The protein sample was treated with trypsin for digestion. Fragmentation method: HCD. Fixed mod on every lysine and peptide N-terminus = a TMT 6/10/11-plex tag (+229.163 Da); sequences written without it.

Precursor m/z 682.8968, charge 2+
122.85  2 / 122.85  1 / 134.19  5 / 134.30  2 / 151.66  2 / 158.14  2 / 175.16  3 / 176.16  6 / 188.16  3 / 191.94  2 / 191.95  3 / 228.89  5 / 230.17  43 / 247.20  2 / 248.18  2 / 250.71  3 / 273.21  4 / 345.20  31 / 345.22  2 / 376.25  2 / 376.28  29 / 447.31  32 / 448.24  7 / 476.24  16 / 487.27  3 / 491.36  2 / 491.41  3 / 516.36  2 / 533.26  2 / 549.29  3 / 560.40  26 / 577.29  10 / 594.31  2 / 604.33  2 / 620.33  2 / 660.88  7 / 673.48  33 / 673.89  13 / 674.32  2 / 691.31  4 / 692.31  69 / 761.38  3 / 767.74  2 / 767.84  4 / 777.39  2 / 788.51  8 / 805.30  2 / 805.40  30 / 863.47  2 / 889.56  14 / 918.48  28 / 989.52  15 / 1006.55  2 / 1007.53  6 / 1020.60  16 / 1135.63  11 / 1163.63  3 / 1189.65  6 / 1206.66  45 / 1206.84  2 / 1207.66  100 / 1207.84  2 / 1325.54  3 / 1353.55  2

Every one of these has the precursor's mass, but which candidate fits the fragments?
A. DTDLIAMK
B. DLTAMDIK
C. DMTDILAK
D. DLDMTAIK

C, sequence DMTDILAK. How many b and y ions match? 4 for A, 4 for B, 14 for C and 6 for D.

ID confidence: firm
Marked peaks: 692.31 b4 | 230.17 whole tag | 673.48 y4 | 447.31 y2 | 345.20 b1 | 805.40 b5 | 376.28 y1 | 918.48 b6 | 560.40 y3 | 476.24 b2 | 1020.60 y7 | 989.52 b7 | 889.56 y6 | 673.89 p-18^2+ | 577.29 b3 | 788.51 y5 | 448.24 a2 | 549.29 a3